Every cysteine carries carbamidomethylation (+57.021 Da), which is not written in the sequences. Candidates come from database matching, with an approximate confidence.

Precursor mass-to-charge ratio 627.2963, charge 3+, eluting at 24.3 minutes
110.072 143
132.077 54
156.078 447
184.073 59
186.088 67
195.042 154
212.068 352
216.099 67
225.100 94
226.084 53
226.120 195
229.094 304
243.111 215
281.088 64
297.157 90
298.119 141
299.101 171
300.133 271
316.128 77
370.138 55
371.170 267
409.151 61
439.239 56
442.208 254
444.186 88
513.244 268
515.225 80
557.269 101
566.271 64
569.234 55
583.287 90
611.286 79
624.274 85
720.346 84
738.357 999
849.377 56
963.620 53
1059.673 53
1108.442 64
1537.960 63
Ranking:
#1 NNSQIASGQNQPQAAAGSH	near certain, 99%
PTMs: none
Elemental formula: C74H118N28O30
Calculated mass: 1878.8569 Da
Share of listed intensity explained: 81%
Bonds covered: 11 of 18
Protein's organism: Homo sapiens
Order not shown by the fragments: A6-Q11, P12-Q13
Identified fragments: H immonium = 110.072 | y1 = 156.078 | y4²⁺ = 186.088 | b2-NH3 = 212.068 | SQ internal = 216.099 | y2-H2O = 225.100 | QP internal = 226.120 | b2 = 229.094 | y2 = 243.111 | PQA internal = 297.157 | b3-H2O = 298.119 | b3-NH3 = 299.101 | y3 = 300.133 | b3 = 316.128 | y4 = 371.170 | y5 = 442.208 | b4 = 444.186 | y6 = 513.244 | b5 = 557.269 | b6-NH3 = 611.286 | y7-NH3 = 624.274 | y8-H2O = 720.346 | y8 = 738.357

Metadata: The sample under study is from Homo sapiens. The experiment used HCD for fragmentation.